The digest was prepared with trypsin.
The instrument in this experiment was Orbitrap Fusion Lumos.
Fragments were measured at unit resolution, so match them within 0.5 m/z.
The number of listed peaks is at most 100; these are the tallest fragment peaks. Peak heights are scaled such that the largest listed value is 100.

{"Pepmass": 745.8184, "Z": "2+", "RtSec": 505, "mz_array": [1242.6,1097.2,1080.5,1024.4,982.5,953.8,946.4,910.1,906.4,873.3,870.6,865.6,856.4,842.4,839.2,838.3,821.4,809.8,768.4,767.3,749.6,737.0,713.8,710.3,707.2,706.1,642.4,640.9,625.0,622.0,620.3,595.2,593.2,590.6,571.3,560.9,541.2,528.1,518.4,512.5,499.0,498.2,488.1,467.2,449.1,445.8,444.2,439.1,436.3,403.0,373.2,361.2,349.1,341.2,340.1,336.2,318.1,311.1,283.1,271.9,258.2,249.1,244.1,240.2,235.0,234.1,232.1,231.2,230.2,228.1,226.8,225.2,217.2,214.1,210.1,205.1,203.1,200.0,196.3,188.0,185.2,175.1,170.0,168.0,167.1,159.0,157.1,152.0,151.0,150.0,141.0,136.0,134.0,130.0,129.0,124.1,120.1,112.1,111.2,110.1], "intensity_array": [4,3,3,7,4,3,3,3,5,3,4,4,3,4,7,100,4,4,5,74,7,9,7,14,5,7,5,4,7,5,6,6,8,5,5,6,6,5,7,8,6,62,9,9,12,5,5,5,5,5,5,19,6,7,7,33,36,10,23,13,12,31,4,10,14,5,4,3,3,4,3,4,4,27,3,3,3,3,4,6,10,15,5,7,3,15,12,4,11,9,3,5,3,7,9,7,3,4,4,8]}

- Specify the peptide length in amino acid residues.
  It has 12 residues.

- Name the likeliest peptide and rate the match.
  * TM[Oxidation]SMWAGPDHWR [99%]

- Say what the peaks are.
  y1: 175.1
y2: 361.2
y3: 498.2
y5: 710.3
y6: 767.3
y7: 838.3
y8: 1024.4
y10: 1242.6
b2: 249.1
b3: 336.2
b4: 467.2
y1-H2O: 157.1
y7-NH3: 821.4
b3-H2O: 318.1
b4-H2O: 449.1
a4: 439.1
p-H2O++: 737.0
H immonium: 110.1
W immonium: 159.0
y6 13C: 768.4
y7 13C: 839.2

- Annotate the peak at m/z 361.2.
  m/z 361.2 is labelled y2, which refers to the last 2 residues (WR), charge 1+.

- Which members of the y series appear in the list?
  y1, y2, y3, y5, y6, y7, y8 and y10.

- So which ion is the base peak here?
  The peak at m/z 838.3 is y7: the last 7 residues (AGPDHWR), charge 1+.

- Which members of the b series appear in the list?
  b2, b3 and b4.